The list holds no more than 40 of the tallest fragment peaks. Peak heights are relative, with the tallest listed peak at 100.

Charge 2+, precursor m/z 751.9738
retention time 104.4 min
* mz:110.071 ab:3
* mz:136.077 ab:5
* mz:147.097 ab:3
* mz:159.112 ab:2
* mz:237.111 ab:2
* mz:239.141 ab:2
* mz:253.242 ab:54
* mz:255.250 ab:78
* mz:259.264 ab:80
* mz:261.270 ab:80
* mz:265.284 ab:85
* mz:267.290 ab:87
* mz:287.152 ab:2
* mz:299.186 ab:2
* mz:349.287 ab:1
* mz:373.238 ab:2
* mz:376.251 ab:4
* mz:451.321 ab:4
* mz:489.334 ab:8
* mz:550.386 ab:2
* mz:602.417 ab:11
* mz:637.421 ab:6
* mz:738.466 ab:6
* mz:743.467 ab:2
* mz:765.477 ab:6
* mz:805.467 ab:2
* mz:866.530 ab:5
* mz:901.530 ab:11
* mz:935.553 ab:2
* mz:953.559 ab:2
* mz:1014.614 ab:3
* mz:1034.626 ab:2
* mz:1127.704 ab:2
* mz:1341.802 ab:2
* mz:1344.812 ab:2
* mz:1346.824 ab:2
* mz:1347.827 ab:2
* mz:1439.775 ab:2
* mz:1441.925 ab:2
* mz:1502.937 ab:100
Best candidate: (tmtpro)-ALIYTSVK(tmtpro) (prob. 0.90)
Bond coverage: 7 of 7; Observed mass: 1501.933 Da; Cleavage: one end was not made by the enzyme
Annotation: 136.077 [imm(Y)] | 376.251 [b1] | 451.321 [y1] | 489.334 [b2] | 550.386 [y2] | 602.417 [b3] | 637.421 [y3] | 738.466 [y4] | 743.467 [parent-NH3^2+] | 765.477 [b4] | 866.530 [b5] | 901.530 [y5] | 935.553 [b6-H2O] | 953.559 [b6] | 1014.614 [y6] | 1034.626 [b7-H2O] | 1127.704 [y7] | 1502.937 [parent]

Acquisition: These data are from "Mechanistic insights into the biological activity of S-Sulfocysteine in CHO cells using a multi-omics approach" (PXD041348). The sample under study is from Cricetulus griseus. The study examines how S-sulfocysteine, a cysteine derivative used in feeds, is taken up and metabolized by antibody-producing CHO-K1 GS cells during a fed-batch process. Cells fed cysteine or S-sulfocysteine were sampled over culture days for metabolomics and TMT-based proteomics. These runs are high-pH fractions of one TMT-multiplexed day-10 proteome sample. Sample conditions: run type: fraction series; strain: CHO-K1 GS; material: cells; extract: tryptic peptides, high pH reversed-phase fraction; fraction: fraction 4. Digestion protease: trypsin. The instrument was timsTOF Pro.